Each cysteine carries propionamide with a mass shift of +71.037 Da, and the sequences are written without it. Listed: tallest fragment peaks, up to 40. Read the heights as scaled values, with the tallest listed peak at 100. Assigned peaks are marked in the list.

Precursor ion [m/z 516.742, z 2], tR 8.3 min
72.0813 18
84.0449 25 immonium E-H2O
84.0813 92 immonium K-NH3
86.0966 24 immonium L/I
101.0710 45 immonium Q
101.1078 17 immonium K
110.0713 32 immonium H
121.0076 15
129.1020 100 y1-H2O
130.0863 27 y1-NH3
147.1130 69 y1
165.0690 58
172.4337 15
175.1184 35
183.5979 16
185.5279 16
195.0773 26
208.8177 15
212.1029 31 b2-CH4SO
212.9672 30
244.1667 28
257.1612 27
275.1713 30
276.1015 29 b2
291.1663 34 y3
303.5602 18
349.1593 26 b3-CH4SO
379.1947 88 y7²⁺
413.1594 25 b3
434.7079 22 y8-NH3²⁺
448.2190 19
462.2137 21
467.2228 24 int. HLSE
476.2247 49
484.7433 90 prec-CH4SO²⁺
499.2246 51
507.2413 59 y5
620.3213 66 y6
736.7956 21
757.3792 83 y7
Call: M[+15.9949]QHLSEGSK
Probability: 0.99
Other possibilities: none in contention
Monoisotopic mass: 1031.4706 Da; Intensity explained: 67%; From protein: Acyl-CoA-binding domain-containing protein 5 (ACBD5, P07106); Organism: Bos taurus; Neutral mass: 1031.469 Da

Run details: Material from Bos taurus was analysed. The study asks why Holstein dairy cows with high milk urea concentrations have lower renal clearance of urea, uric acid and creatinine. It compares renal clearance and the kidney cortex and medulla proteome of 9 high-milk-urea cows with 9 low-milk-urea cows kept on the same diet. Sample conditions: strain: German Holstein; material: kidney cortex and medulla; medium: total mixed ration, 15% crude protein. Digest: trypsin. MS used: Q Exactive HF.